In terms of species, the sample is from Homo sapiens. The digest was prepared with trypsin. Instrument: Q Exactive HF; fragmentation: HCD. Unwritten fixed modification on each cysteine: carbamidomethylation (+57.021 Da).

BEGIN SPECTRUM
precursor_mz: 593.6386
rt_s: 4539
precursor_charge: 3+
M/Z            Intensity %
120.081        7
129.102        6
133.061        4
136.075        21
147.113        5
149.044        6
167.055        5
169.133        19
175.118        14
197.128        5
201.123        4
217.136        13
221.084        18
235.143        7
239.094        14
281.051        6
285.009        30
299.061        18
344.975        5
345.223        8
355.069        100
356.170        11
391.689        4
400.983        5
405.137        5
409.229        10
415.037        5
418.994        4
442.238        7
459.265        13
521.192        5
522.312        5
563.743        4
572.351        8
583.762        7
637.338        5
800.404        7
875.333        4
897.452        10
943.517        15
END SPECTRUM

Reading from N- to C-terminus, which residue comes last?
R (arginine).

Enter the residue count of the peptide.
Its length is 15 residues.

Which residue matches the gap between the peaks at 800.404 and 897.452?
Measured gap 97.048 versus residue mass 97.053: a match to proline (P).

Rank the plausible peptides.
PVINEESLPYDIPHR
Reliability: 0.99
Close rivals: -

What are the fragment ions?
136.075 → immonium Y
169.133 → a2
175.118 → y1
197.128 → b2
409.229 → y3
522.312 → y4
637.338 → y5
800.404 → y6
897.452 → y7